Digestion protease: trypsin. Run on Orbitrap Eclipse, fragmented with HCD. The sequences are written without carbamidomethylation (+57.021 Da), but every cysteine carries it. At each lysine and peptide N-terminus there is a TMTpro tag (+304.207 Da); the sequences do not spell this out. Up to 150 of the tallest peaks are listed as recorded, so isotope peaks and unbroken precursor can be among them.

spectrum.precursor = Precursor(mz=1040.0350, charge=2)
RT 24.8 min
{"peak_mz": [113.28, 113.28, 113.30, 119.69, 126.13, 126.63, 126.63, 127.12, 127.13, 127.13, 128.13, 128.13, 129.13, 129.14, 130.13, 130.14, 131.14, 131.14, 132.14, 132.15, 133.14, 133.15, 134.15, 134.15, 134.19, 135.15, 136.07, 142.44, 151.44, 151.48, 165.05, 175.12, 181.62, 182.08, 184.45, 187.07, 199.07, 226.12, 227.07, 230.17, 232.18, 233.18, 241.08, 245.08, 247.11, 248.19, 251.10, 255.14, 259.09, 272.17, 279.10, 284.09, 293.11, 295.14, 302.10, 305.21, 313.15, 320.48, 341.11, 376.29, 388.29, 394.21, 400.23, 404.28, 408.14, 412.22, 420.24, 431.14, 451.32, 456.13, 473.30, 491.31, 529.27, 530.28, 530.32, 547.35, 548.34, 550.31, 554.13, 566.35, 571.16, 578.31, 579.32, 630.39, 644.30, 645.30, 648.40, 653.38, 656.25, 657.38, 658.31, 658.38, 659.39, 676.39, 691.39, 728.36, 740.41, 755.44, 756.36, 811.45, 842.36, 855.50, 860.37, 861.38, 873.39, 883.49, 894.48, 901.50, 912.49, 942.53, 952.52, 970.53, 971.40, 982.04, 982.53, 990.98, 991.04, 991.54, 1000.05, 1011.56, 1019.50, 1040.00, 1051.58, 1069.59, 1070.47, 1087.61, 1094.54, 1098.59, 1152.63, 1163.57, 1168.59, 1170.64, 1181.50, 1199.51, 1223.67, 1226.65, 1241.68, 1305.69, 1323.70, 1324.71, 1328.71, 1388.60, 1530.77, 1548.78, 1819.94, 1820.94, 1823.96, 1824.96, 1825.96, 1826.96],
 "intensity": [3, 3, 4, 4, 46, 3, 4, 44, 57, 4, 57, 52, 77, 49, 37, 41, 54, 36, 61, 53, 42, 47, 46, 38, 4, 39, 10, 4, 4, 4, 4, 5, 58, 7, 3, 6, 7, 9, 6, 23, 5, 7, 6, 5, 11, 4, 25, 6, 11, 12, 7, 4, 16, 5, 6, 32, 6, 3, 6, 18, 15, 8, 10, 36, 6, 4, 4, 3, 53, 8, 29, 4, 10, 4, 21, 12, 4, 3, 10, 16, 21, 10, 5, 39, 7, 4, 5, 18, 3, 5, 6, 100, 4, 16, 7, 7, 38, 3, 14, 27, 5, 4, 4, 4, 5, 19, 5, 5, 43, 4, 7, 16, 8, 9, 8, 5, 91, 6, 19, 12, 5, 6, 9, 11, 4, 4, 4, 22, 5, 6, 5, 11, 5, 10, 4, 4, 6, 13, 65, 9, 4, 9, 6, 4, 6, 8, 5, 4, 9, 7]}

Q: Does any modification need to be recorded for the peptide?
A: Yes, report phosphorylation on S2.

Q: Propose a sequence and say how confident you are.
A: VS(+79.97)GQPQSVTASSDK (confident, 99%)

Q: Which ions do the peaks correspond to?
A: 126.13 (tag reporter), 127.12 (tag reporter), 127.13 (tag reporter), 127.13 (tag reporter), 128.13 (tag reporter), 128.13 (tag reporter), 129.13 (tag reporter), 129.14 (tag reporter), 130.13 (tag reporter), 130.14 (tag reporter), 131.14 (tag reporter), 131.14 (tag reporter), 132.14 (tag reporter), 132.15 (tag reporter), 133.14 (tag reporter), 133.15 (tag reporter), 134.15 (tag reporter), 134.15 (tag reporter), 135.15 (tag reporter), 226.12 (int QP), 295.14 (int PQS-H2O), 305.21 (intact tag), 313.15 (int PQS), 376.29 (a1), 404.28 (b1), 412.22 (int PQSV), 451.32 (y1), 473.30 (b2-H3PO4), 530.32 (b3-H3PO4), 548.34 (y2-H2O), 566.35 (y2), 653.38 (y3), 658.38 (b4-H3PO4), 659.39 (b4-H3PO4 iso1), 728.36 (a4), 740.41 (y4), 755.44 (b5-H3PO4), 756.36 (b4), 811.45 (y5), 883.49 (b6-H3PO4), 894.48 (y6-H2O), 912.49 (y6), 970.53 (b7-H3PO4), 991.04 (parent-H3PO4²⁺), 991.54 (parent-H3PO4²⁺ iso1), 1011.56 (y7), 1069.59 (b8-H3PO4), 1098.59 (y8), 1170.64 (b9-H3PO4), 1226.65 (y9), 1241.68 (b10-H3PO4), 1305.69 (y10-H2O), 1323.70 (y10), 1324.71 (y10 iso1), 1328.71 (b11-H3PO4), 1530.77 (b13-H3PO4)

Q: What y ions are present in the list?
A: y1, y2, y3, y4, y5, y6, y7, y8, y9 and y10.

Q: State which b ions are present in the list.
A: b1 and b4.

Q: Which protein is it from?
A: ADP-ribosylation factor GTPase-activating protein 1 (ARFGAP1, Q8N6T3), residues 149 to 162.

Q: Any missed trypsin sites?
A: Missed sites: 0.